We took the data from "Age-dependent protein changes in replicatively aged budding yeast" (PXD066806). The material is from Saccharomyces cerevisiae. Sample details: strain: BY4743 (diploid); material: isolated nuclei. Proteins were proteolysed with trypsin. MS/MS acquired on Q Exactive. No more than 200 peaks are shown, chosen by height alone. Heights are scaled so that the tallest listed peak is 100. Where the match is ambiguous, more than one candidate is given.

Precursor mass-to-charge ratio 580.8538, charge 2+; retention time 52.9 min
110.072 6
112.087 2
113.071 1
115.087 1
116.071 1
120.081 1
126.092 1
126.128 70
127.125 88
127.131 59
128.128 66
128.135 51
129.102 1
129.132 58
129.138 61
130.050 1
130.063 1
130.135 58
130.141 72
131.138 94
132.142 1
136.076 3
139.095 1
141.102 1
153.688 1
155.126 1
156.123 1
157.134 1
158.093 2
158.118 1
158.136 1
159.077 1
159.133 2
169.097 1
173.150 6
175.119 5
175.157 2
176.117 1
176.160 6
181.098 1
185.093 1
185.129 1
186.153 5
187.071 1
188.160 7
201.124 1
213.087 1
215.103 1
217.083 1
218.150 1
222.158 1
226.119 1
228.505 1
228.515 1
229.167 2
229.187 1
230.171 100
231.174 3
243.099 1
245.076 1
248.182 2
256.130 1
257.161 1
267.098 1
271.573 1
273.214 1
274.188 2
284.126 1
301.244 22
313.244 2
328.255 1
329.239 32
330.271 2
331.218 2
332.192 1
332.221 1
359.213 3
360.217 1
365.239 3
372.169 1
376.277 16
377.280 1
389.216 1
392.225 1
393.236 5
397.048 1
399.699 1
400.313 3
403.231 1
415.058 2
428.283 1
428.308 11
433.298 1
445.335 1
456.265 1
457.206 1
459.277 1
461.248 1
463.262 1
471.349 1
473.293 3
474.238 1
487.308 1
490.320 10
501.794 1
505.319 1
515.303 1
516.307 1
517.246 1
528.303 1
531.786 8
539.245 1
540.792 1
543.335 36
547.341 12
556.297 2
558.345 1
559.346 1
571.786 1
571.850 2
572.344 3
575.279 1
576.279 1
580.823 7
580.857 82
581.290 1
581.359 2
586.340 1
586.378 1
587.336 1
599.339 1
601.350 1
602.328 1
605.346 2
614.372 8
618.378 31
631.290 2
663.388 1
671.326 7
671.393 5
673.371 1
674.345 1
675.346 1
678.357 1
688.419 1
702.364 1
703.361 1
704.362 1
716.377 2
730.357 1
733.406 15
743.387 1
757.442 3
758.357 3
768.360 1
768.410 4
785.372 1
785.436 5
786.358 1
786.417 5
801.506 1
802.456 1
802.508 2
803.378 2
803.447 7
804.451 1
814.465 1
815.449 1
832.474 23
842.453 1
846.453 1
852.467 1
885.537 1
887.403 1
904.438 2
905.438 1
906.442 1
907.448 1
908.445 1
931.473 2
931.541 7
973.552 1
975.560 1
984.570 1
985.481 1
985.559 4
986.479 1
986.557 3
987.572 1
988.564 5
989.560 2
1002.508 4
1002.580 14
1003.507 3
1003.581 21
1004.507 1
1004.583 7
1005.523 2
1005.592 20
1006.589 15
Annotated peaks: 376.277 y1+ | 490.320 y2+ | 547.341 y3+ | 618.378 y4+ | 733.406 y5+ | 832.474 y6+ | 329.239 b1+ | 428.308 b2+ | 543.335 b3+ | 614.372 b4+ | 671.393 b5+ | 785.436 b6+ | 473.293 y2-NH3+ | 601.350 y4-NH3+ | 716.377 y5-NH3+ | 814.465 y6-H2O+ | 815.449 y6-NH3+ | 768.410 b6-NH3+ | 301.244 a1+ | 400.313 a2+ | 586.378 a4+ | 757.442 a6+ | 571.850 p-H2O++ | 572.344 p-NH3++ | 580.857 p++ | 159.077 int. DA-CO | 187.071 int. DA | 215.103 int. VD | 230.171 intact tag | 126.128 reporter | 127.125 reporter | 127.131 reporter | 128.128 reporter | 128.135 reporter | 129.132 reporter | 129.138 reporter | 130.135 reporter | 130.141 reporter | 131.138 reporter | 132.142 reporter isotope | 231.174 intact tag isotope | 377.280 y1+ isotope | 581.359 p++ isotope
Assignment: (tmt)-VVDAGNK(tmt) (0.99)
Elemental formula: C45[13C]8H91N11[15N]2O15; Intensity explained: 78%; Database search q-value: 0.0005; Protein match: Large ribosomal subunit protein uL10 (RPP0, P05317); Species: Saccharomyces cerevisiae; Neutral mass: 1159.693 Da